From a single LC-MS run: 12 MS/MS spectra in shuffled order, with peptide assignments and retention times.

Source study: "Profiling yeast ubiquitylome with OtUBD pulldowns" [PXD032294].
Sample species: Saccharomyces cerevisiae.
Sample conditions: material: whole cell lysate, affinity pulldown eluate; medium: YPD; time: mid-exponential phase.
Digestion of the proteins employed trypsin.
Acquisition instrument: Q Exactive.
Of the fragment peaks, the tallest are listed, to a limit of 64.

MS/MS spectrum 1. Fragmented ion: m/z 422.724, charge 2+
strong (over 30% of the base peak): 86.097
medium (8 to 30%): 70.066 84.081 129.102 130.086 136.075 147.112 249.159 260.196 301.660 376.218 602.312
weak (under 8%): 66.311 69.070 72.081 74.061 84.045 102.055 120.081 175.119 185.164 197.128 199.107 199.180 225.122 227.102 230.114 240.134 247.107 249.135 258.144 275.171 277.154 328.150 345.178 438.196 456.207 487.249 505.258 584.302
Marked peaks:
ion	m/z
y1	147.112
y2	275.171
y3	376.218
y4	505.258
y5	602.312
y5(2+)	301.660
y1-18	129.102
y1-17	130.086
y2-17	258.144
y4-18	487.249
y5-18	584.302
b2-18	225.122
a1	102.055
int(PE-28)	199.107
int(PE)	227.102
int(TQ)	230.114
int(PET)	328.150
int(PETQ)	456.207
imm P	70.066
imm T	74.061
imm E-18	84.045
imm K-17	84.081
imm L/I	86.097
Best hit: [Acetyl]-SIPETQK
Estimated probability: 99%
Retention time: 47.8 min

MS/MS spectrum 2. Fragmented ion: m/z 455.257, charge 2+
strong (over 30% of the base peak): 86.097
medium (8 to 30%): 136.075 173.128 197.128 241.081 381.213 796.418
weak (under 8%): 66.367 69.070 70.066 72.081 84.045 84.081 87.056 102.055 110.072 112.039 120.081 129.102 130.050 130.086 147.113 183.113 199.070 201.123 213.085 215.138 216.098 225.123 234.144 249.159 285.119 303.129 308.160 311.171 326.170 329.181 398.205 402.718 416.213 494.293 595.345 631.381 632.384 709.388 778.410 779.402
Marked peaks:
ion	m/z
y1	147.113
y2	234.144
y3	381.213
y4	494.293
y5	595.345
y6	709.388
y7	796.418
b2	201.123
b4	416.213
y1-18	129.102
y1-17	130.086
y7-18	778.410
b2-18	183.113
b4-18	398.205
a2	173.128
int(TL-18)	197.128
int(TL)	215.138
int(NT)	216.098
int(SNT-18)	285.119
int(SNT)	303.129
int(NTL-18)	311.171
int(NTL)	329.181
imm K-17	84.081
imm L/I	86.097
imm N	87.056
imm F	120.081
Best hit: ISNTLFSK
Estimated probability: 99%
Retention time: 73.1 min

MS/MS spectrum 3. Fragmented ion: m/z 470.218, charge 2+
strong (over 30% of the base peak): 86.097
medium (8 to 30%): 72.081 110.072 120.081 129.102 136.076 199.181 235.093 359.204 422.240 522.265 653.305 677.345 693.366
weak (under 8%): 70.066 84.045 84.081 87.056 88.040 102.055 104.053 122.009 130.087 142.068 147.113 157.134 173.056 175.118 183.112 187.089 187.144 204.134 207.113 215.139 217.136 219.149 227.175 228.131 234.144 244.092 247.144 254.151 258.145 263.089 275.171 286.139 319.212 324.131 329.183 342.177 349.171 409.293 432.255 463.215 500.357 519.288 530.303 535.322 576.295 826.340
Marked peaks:
ion	m/z
y1	147.113
y2	234.144
y3	349.171
y4	463.215
y5	576.295
y6	677.345
y7	826.340
b2	263.089
y1-18	129.102
y1-17	130.087
a2	235.093
int(TLN)	329.183
imm K-17	84.081
imm L/I	86.097
imm N	87.056
imm D	88.040
Best hit: LC[Methylthio]TLNDSK
Estimated probability: 99%
Retention time: 65.9 min

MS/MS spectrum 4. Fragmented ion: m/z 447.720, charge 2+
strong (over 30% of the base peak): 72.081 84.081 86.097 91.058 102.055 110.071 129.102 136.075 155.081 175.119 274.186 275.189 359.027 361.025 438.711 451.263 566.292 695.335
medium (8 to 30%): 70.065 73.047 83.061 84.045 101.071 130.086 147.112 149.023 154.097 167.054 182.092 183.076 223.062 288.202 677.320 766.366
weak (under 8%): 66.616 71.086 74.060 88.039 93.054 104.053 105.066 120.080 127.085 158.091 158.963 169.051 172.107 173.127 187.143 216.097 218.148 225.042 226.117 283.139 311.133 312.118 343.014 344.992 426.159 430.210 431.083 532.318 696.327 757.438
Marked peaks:
ion	m/z
y1	175.119
y2	288.202
y3	451.263
y4	566.292
y5	695.335
y6	766.366
y1-17	158.091
y5-18	677.320
b2-18	182.092
b2-17	183.076
b3-18	311.133
b3-17	312.118
b4-18	426.159
a1	101.071
a2	172.107
precursor-18(2+)	438.711
imm E-18	84.045
imm L/I	86.097
imm D	88.039
imm E	102.055
imm Y	136.075
Best hit: QAEDYLR
Estimated probability: 99%
Retention time: 50.0 min

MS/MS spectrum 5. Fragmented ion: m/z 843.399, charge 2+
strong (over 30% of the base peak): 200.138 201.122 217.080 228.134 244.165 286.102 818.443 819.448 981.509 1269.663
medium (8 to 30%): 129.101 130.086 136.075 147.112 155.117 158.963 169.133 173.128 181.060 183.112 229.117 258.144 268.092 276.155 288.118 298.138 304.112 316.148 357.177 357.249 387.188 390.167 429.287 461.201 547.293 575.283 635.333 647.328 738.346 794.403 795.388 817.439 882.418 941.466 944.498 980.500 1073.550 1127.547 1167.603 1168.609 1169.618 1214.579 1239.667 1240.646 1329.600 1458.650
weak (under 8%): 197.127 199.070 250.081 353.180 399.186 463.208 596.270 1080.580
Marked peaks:
ion	m/z
y1	147.112
y2	276.155
y5	647.328
y6	794.403
y7	941.466
y8	1127.547
y9	1214.579
y10	1329.600
y11	1458.650
b2	228.134
b3	357.177
y1-18	129.101
y1-17	130.086
y2-18	258.144
y3-18	387.188
a2	200.138
Best hit: NLEDSWFFNKEEK
Estimated probability: 90%
Retention time: 118.5 min

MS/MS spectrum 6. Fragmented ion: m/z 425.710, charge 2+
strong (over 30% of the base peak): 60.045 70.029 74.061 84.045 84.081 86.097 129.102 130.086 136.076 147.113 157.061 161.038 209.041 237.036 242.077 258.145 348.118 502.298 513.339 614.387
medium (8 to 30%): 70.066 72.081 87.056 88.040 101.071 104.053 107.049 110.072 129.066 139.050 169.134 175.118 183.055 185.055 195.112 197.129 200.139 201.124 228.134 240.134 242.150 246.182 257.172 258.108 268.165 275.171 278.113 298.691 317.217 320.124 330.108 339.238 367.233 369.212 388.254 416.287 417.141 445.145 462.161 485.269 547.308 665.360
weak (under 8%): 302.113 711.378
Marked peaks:
ion	m/z
y1	147.113
y2	246.182
y3	317.217
y4	416.287
y5	513.339
y5(2+)	257.172
y6	614.387
b2	237.036
y1-18	129.102
y1-17	130.086
y6-18(2+)	298.691
a1	60.045
a2	209.041
int(PVA)	268.165
int(PVAV)	367.233
int(TPVA)	369.212
imm P	70.066
imm V	72.081
imm T	74.061
imm K-17	84.081
Best hit: SC[Methylthio]TPVAVK
Estimated probability: 99%
Retention time: 57.6 min

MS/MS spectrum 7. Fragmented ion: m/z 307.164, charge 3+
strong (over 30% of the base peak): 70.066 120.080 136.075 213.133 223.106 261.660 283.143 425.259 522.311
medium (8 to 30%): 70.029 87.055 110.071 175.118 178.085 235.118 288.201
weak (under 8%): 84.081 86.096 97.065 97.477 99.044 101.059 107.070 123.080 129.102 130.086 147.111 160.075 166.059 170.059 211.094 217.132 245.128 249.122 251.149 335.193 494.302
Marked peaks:
ion	m/z
y1	175.118
y2	288.201
y3	425.259
y3(2+)	213.133
y4	522.311
y4(2+)	261.660
y5(2+)	335.193
a2	223.106
int(FP-28)	217.132
int(PH)	235.118
int(FP)	245.128
int(HL)	251.149
imm P	70.066
imm L/I	86.096
imm H	110.071
imm F	120.080
imm Y	136.075
Best hit: SYFPHLR
Estimated probability: 99%
Retention time: 76.6 min

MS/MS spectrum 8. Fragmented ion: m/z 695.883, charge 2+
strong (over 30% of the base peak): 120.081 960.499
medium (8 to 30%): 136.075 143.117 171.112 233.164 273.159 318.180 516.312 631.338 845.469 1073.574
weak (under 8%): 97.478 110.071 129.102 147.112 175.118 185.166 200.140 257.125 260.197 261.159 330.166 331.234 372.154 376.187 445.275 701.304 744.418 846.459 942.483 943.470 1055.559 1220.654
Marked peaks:
ion	m/z
y1	147.112
y2	260.197
y3	331.234
y4	445.275
y5	516.312
y6	631.338
y7	744.418
y8	845.469
y9	960.499
y10	1073.574
y11	1220.654
b2	171.112
b3	318.180
y1-18	129.102
y9-18	942.483
y9-17	943.470
y10-18	1055.559
a2	143.117
int(LF-28)	233.164
int(ANA)	257.125
int(LF)	261.159
int(LDT)	330.166
int(FLD)	376.187
imm F	120.081
Best hit: GLFLDTLDANALK
Estimated probability: 99%
Retention time: 146.2 min

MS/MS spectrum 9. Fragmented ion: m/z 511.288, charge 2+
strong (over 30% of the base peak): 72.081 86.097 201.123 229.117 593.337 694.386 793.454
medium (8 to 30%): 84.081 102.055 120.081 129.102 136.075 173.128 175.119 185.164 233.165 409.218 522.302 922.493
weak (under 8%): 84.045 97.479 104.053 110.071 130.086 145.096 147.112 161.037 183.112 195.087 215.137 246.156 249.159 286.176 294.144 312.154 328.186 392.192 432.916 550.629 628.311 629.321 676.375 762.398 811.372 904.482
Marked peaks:
ion	m/z
y1	175.119
y2	246.156
y3	409.218
y4	522.302
y5	593.337
y6	694.386
y7	793.454
y8	922.493
b2	229.117
b3	328.186
y3-17	392.192
y6-18	676.375
y8-18	904.482
a2	201.123
int(TAL)	286.176
imm V	72.081
imm E-18	84.045
imm L/I	86.097
imm E	102.055
imm Y	136.075
Best hit: VEVTALYAR
Estimated probability: 99%
Retention time: 81.0 min

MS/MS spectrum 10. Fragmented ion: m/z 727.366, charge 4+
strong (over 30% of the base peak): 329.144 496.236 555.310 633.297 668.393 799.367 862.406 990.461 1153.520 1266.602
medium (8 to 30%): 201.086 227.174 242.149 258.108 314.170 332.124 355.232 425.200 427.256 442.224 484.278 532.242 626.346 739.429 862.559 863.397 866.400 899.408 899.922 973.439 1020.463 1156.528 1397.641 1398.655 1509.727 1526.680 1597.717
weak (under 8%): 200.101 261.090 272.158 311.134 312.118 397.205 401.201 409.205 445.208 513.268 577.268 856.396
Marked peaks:
ion	m/z
y3	409.205
y4	496.236
y5	633.297
y7	862.406
y8	990.461
y9	1153.520
y9(2+)	577.268
y10	1266.602
y11	1397.641
y12	1526.680
y13	1597.717
y13(2+)	799.367
y15(2+)	899.408
y18(2+)	1020.463
b2	227.174
b3	355.232
b4	484.278
b5	555.310
b6	668.393
b7	739.429
y8-17	973.439
int(AQ)	200.101
int(EA)	201.086
int(IQ)	242.149
int(QE)	258.108
int(EM)	261.090
int(ASL)	272.158
int(QEA-18)	311.134
int(EAL)	314.170
int(QEA)	329.144
int(AEM)	332.124
int(SLAE)	401.201
int(IQEA)	442.224
int(LAEM)	445.208
y11 M+1	1398.655
Best hit: LIQEALAQGNASLAEMIYQTQHSFDK
Estimated probability: 99%
Retention time: 161.1 min

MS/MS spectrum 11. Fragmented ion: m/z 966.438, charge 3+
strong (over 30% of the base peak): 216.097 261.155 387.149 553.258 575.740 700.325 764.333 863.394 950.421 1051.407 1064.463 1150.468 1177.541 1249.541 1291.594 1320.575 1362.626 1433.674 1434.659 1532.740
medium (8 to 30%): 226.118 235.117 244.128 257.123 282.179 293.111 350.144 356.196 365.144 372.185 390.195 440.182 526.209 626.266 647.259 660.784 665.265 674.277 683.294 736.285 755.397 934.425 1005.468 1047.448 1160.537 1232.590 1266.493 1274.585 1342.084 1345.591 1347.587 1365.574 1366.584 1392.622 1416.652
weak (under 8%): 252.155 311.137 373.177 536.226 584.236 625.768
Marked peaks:
ion	m/z
y2	261.155
y3	390.195
y4	553.258
y5	700.325
y6	863.394
y7	950.421
y8	1064.463
y9	1177.541
y10	1291.594
y11	1362.626
y12	1433.674
y13	1532.740
b2	216.097
b11	1266.493
b12	1365.574
b12(2+)	683.294
y2-17	244.128
y3-18	372.185
y3-17	373.177
y4-17	536.226
y8-17	1047.448
y9-17	1160.537
y10-17	1274.585
y11-17	1345.591
y12-17	1416.652
b6-18	584.236
b12-18(2+)	674.277
int(PH)	235.117
int(AAN)	257.123
int(YE)	293.111
int(YF)	311.137
int(DPH)	350.144
int(NSY)	365.144
int(PSSD)	387.149
int(FYE)	440.182
int(PHDWE)	665.265
int(PHDWEV)	764.333
b12 M+1	1366.584
Best hit: NTPSSDPHDWEVVAANLNSYFYENK
Estimated probability: 99%
Retention time: 155.9 min

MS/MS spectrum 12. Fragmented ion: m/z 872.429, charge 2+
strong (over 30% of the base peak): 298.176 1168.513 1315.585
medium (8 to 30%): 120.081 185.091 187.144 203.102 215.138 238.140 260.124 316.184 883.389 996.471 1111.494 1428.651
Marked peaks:
ion	m/z
y7	883.389
y8	996.471
y9	1111.494
y10	1168.513
y11	1315.585
y12	1428.651
b2	203.102
b3	316.184
b2-18	185.091
b3-18	298.176
int(TI-28)	187.144
int(TI)	215.138
imm F	120.081
Best hit: TTILFGDINEYSSQR
Estimated probability: 99%
Retention time: 125.5 min